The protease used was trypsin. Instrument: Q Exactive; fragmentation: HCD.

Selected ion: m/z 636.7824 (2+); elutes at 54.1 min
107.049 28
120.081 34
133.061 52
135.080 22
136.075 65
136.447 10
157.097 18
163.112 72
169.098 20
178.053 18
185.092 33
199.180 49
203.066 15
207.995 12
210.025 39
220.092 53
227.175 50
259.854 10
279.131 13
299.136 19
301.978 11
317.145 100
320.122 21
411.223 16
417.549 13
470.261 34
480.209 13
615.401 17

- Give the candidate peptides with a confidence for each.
  ILFGDSC(cam)YPSN
Conf.: 0.99

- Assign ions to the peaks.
  133.06: y1, 220.09: y2, 317.15: y3, 480.21: y4, 227.18: b2, 203.07: y2-NH3, 299.14: y3-H2O, 199.18: a2, 157.10: int(PS-CO), 185.09: int(PS), 320.12: int(FGD), 120.08: immonium F, 136.08: immonium Y